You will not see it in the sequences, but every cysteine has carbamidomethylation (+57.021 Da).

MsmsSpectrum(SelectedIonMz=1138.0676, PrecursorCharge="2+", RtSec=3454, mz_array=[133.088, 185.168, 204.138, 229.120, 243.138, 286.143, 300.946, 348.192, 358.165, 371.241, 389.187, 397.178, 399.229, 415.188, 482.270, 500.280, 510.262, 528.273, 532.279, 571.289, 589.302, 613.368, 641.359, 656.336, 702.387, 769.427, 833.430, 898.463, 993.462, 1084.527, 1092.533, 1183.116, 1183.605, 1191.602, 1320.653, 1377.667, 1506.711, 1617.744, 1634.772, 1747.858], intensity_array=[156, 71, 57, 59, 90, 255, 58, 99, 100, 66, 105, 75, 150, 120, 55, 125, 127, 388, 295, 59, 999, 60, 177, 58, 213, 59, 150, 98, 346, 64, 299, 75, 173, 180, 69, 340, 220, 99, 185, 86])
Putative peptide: GLDLEIQEGEVVCMIGPSGSGK (almost certain)
PTMs: only the fixed ones
Precursor error: +14.7 ppm
Matched intensity: 87%
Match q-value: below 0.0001
Precursor neutral mass: 2274.121 Da
Order not shown by the fragments: G1-D3, P17-S18, G19-S20, G21-K22
Identified fragments: [(204.138, "y_2"), (229.120, "int(LD)"), (243.138, "int(LE)"), (286.143, "b_3"), (348.192, "y_4"), (358.165, "int(DLE)"), (399.229, "b_4"), (415.188, "int(EGEV)"), (500.280, "a_5"), (510.262, "b_5-H2O"), (528.273, "b_5"), (532.279, "y_6"), (571.289, "y_7-H2O"), (589.302, "y_7"), (641.359, "b_6"), (702.387, "y_8"), (833.430, "y_9"), (898.463, "b_8"), (993.462, "y_10"), (1084.527, "b_10"), (1092.533, "y_11"), (1183.605, "b_11"), (1191.602, "y_12"), (1320.653, "y_13"), (1377.667, "y_14"), (1506.711, "y_15"), (1617.744, "y_16-NH3"), (1634.772, "y_16"), (1747.858, "y_17")]

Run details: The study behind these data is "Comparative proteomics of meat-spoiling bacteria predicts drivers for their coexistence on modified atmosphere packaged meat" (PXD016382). The sample: material: bacterial cells; medium: meat simulation medium; time: exponential growth phase. Peptides were produced with trypsin as the protease. Instrument: Q Exactive HF-X; fragmentation: HCD.